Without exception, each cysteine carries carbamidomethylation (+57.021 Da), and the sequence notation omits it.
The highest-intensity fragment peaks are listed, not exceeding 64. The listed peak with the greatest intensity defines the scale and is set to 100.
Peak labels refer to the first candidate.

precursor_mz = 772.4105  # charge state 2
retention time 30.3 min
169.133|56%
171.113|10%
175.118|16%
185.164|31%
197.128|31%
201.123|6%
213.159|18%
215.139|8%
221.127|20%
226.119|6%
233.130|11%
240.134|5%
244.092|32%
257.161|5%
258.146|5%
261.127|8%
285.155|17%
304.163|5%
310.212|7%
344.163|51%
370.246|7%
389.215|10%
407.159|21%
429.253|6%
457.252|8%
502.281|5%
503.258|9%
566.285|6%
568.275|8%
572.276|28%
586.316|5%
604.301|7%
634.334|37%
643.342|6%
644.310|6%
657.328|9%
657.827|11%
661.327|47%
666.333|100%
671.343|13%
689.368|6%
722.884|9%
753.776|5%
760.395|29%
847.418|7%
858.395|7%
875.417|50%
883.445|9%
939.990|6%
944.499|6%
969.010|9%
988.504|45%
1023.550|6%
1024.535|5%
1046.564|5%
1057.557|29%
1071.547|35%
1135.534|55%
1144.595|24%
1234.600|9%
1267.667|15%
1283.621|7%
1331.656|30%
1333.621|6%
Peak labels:
m/z 666.333: y(12)(2+)
m/z 169.133: int. PV-CO
m/z 1135.534: y(10)
m/z 344.163: int. PVM[Oxidation]
m/z 875.417: y(8)
m/z 661.327: y(6)
m/z 988.504: y(9)
m/z 634.334: y(12)-CH4SO(2+)
m/z 1071.547: y(10)-CH4SO
m/z 185.164: a(2)
m/z 197.128: int. PV
m/z 1331.656: y(12)
m/z 760.395: y(7)
m/z 572.276: int. PVM[Oxidation]LD
m/z 213.159: b(2)
m/z 1267.667: y(12)-CH4SO
m/z 671.343: int. PVM[Oxidation]LDV
m/z 233.130: int. M[Oxidation]L-CO
m/z 657.827: y(12)-NH3(2+)
m/z 389.215: y(3)
m/z 1234.600: y(11)
m/z 503.258: y(4)
m/z 657.328: y(12)-H2O(2+)
m/z 722.884: y(13)(2+)
m/z 568.275: y(10)(2+)
m/z 261.127: int. M[Oxidation]L
m/z 858.395: y(8)-NH3
m/z 604.301: y(5)
m/z 310.212: b(3)
m/z 1023.550: b(10)-H2O
m/z 644.310: y(6)-NH3
m/z 258.146: y(2)-NH3
m/z 257.161: y(2)-H2O
Rank 1: VLPVM[Oxidation]LDVGTNNQK
Reliability: 0.99
Alternative assignments: none
Mods: oxidation on M5
Formula: C66H114N18O22S
Monoisotopic mass: 1542.8076 Da
Precursor mass error: -0.7 ppm
Bonds covered: 11 of 13
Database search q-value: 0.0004

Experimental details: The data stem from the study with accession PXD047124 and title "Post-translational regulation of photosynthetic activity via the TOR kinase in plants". organism=Nicotiana benthamiana. Recorded for this sample: material: leaf; treatment: biotin labelling; time: 30 min; extract: streptavidin enrichment of biotinylated proteins. enzyme=trypsin. Spectra were acquired by HCD fragmentation; the instrument was Q Exactive.